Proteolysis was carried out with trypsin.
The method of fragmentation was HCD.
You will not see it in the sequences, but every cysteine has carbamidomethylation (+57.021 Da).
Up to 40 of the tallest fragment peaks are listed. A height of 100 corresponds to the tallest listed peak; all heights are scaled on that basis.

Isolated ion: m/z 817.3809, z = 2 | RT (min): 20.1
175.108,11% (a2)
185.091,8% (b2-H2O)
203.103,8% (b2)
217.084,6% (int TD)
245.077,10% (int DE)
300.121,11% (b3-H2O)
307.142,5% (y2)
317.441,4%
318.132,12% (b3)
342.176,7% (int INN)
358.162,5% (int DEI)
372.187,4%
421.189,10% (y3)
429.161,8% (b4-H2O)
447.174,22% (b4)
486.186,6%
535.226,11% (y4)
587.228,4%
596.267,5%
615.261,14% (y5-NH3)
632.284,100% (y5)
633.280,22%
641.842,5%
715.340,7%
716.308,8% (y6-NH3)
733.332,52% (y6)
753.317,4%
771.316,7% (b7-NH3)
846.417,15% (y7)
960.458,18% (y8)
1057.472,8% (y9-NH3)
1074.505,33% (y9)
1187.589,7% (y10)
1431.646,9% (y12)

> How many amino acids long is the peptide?
Residue count: 14.

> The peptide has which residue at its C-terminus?
Lysine [K].

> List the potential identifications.
TTDEINNITPNNCK, probability 0.99

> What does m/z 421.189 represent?
The ion observed at m/z 421.189 is y3. It represents the last 3 residues (NCK), charge 1+.